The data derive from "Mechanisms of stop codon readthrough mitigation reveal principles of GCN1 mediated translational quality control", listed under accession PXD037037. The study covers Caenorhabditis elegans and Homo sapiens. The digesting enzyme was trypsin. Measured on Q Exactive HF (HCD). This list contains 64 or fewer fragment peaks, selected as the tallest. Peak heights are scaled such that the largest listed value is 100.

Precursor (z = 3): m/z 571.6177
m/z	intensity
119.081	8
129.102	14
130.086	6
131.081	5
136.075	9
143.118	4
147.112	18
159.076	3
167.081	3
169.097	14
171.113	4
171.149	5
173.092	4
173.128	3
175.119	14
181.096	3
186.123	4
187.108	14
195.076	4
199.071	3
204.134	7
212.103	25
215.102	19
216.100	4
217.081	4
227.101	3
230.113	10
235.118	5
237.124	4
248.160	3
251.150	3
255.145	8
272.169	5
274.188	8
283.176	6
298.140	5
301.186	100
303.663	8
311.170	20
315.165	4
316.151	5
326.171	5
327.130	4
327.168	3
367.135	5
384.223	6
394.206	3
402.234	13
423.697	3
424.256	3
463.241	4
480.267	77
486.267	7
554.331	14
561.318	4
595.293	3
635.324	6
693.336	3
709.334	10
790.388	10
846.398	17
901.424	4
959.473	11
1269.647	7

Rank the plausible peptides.
VDTQPNVLHNDPHAR, 99%

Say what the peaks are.
175.119 [y1] | 480.267 [y4] | 595.293 [y5] | 709.334 [y6] | 846.398 [y7] | 423.697 [y7(2+)] | 959.473 [y8] | 1269.647 [y11] | 635.324 [y11(2+)] | 215.102 [b2] | 316.151 [b3] | 463.241 [y4-17] | 298.140 [b3-18] | 187.108 [a2] | 311.170 [internal PNV] | 327.130 [internal NDP] | 327.168 [internal TQP] | 367.135 [internal HND] | 424.256 [internal PNVL]

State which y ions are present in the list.
y1, y4, y5, y6, y7, y8 and y11.

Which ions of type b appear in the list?
b2 and b3.

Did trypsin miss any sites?
None.